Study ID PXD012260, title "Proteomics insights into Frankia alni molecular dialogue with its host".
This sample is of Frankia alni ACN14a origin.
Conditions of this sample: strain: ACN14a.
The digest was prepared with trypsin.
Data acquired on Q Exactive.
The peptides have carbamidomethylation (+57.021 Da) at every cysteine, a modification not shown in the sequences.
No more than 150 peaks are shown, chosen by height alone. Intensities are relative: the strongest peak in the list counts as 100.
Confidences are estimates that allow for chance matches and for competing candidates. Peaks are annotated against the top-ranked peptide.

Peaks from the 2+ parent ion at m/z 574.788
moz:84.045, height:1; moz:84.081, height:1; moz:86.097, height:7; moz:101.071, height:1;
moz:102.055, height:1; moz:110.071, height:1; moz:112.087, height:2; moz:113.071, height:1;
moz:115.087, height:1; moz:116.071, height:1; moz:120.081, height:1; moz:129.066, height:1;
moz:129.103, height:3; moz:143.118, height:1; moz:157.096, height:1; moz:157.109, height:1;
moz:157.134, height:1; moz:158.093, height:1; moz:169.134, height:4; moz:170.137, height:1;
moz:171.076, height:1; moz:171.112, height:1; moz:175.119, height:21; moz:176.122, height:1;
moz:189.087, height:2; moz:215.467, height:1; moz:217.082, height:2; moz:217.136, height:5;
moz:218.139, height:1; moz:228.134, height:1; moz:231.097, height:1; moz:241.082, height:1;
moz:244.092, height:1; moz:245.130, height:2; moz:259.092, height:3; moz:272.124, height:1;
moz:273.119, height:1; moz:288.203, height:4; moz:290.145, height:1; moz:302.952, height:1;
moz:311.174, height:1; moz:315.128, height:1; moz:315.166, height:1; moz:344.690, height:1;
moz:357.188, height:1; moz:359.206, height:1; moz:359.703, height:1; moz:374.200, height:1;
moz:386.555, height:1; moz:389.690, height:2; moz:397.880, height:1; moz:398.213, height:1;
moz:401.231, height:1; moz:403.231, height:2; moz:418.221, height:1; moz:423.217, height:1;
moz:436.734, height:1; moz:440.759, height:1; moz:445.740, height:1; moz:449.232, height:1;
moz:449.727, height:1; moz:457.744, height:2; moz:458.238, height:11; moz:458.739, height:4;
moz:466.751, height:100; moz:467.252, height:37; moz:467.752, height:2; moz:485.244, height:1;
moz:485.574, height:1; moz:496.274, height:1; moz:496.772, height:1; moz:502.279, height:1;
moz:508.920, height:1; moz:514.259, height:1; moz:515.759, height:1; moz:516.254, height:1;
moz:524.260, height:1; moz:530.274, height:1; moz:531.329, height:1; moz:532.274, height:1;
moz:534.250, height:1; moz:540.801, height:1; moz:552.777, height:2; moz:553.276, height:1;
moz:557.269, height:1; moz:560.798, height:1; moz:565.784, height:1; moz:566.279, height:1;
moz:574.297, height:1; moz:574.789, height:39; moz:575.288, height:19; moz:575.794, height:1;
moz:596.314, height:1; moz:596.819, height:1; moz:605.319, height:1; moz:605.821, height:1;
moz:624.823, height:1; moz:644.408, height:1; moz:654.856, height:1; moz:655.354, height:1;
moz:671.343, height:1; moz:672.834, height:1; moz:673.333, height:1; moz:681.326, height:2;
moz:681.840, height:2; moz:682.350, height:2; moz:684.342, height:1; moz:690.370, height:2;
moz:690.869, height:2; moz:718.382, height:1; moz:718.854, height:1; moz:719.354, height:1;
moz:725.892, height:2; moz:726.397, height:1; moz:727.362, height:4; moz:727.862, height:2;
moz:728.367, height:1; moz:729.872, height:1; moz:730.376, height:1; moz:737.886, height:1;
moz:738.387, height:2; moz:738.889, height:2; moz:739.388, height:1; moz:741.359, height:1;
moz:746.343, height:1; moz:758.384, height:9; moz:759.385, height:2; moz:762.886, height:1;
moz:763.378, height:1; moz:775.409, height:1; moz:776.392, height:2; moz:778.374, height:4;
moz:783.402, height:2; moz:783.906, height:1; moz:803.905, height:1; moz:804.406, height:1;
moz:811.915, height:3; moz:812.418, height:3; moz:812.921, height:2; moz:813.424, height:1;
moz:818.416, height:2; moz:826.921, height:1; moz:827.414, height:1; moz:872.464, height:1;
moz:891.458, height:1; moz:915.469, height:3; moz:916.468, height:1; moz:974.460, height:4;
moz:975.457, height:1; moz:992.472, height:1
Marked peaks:
  84.045 imm. E-H2O
  86.097 imm. L/I
  102.055 imm. E
  112.087 imm. R-NH3
  120.081 imm. F
  157.109 y1-H2O
  158.093 y1-NH3
  175.119 y1
  176.122 y1+i
  189.087 a2
  217.082 b2
  217.136 int PF-CO
  218.139 int PF-CO+i
  245.130 int PF
  273.119 y2-NH3
  290.145 y2
  344.690 y5(2+)
  401.231 int PFR
  403.231 y3
  418.221 y6(2+)
  457.744 y7-H2O(2+)
  458.238 y7-NH3(2+)
  458.739 y7-NH3(2+)+i
  466.751 y7(2+)
  467.252 y7(2+)+i
  467.752 y7(2+)+2i
  514.259 y4-H2O
  516.254 int DPFR
  524.260 y8(2+)
  530.274 int PFRE
  532.274 y4
  565.784 prec-H2O(2+)
  566.279 prec-NH3(2+)
  574.789 prec(2+)
  575.288 prec(2+)+i
  575.794 prec(2+)+2i
  671.343 y5-NH3
  746.343 b6
  758.384 int PFRELD
  759.385 int PFRELD+i
  818.416 y6-NH3
  915.469 y7-NH3
  916.468 y7-NH3+i
  974.460 b8
  975.457 b8+i
Proposed peptides:
#1 TDPFRELDR | 95%
Monoisotopic mass: 1147.5622 Da
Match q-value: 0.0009
Species: Frankia alni
Order not fixed by the main ion series: none